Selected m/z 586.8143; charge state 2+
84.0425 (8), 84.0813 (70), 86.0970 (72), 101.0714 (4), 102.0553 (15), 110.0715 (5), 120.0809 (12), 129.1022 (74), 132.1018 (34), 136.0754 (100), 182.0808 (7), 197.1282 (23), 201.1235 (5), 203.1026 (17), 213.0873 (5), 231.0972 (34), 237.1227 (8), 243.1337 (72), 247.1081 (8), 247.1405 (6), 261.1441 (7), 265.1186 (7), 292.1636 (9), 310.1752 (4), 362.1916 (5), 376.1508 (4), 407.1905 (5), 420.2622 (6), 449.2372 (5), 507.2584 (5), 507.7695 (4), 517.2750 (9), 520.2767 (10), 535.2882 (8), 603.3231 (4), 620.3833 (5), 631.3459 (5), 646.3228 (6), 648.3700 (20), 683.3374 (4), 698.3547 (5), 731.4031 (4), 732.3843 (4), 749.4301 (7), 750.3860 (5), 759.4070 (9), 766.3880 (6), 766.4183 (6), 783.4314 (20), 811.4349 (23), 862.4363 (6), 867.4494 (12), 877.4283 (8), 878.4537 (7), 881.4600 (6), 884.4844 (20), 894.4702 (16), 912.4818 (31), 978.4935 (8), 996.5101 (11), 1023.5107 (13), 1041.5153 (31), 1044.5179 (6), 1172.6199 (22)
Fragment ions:
ion	m/z
y1 +L	132.1018
y2 +E	261.1441
y3 +T	362.1916
y7	881.4600
y8 +Y	1044.5179
b2 +KY	292.1636
b3 +K	420.2622
b4 +D	535.2882
b5 +I	648.3700
b6 +Y	811.4349
b7 +T	912.4818
b8 +E	1041.5153
y2-H2O	243.1337
b4-H2O	517.2750
b5-NH3	631.3459
b7-H2O	894.4702
b8-H2O	1023.5107
a7	884.4844
parent	1172.6199
TE-CO internal	203.1026
TE-H2O internal	213.0873
TE internal	231.0972
YT-CO internal	237.1227
YT-H2O internal	247.1081
YT internal	265.1186
YKD internal	407.1905
YKDI internal	520.2767
imm(K-NH3)	84.0813
imm(L/I)	86.0970
imm(E)	102.0553
imm(Y)	136.0754
Suggested sequence: KYKDIYTEL (0.99)
Share of listed intensity explained: 69%
Cleavages seen: 8 of 8
Stretches of unproven order: none

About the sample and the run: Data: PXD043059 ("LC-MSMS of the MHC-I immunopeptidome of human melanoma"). In terms of species, the sample is from Homo sapiens. Experimental condition: extract: MHC class I immunoprecipitated peptides. Proteolytic digestion was not part of the sample preparation. Acquired on orbitrap.